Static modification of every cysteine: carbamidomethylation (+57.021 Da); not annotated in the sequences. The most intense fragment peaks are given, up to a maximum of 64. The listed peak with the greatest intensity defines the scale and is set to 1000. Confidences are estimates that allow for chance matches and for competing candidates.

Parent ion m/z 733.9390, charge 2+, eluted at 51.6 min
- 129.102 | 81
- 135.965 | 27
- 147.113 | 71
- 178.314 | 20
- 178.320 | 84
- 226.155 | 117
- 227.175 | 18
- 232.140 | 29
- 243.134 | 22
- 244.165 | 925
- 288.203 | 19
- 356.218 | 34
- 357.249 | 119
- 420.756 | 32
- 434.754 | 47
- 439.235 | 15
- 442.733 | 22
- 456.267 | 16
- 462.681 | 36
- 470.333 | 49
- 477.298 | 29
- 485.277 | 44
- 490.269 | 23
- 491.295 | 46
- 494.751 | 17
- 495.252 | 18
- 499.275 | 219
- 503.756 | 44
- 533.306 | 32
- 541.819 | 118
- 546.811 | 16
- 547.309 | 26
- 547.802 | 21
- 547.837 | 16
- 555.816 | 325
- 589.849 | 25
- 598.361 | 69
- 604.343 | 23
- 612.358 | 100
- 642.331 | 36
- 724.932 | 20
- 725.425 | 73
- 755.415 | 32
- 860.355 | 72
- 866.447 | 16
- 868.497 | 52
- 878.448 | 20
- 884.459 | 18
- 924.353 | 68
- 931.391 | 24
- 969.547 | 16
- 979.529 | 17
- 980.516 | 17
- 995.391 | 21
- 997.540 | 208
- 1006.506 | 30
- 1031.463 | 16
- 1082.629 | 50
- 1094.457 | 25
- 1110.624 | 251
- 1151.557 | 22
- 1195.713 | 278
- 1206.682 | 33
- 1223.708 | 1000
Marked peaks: 147.113 [y1 +K] | 244.165 [y2 +P] | 357.249 [y3 +L] | 470.333 [y4 +I] | 456.267 [b4] | 642.331 [b6 +GE] | 755.415 [b7 +L] | 868.497 [b8 +L] | 434.754 [b8^2] | 997.540 [b9 +E] | 499.275 [b9^2] | 1110.624 [b10 +I] | 555.816 [b10^2] | 1223.708 [b11 +L] | 612.358 [b11^2] | 129.102 [y1-H2O] | 226.155 [y2-H2O] | 979.529 [b9-H2O] | 980.516 [b9-NH3] | 490.269 [b9-H2O^2] | 546.811 [b10-H2O^2] | 1206.682 [b11-NH3] | 969.547 [a9] | 1082.629 [a10] | 1195.713 [a11] | 724.932 [precursor-H2O^2] | 725.425 [precursor-NH3^2] | 227.175 [int(LL)] | 243.134 [int(EL)] | 356.218 [int(ELL)]
Best candidate: RGNKGELLEILPK - 0.99
Mods: none
Chemical formula: C65H115N19O19
Theoretical neutral mass: 1465.8617 Da
Precursor error: +1.2 ppm
Intensity explained: 79%
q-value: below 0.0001
Observed mass: 1465.863 Da
Order not fixed by the main ion series: R1-K4, G5-E6

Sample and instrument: Conditions of this sample: organism: Homo sapiens; method: Orbitrap Fusion Lumos, trypsin digest, EThcD. Proteins were proteolysed with trypsin. Fragmentation | HCD.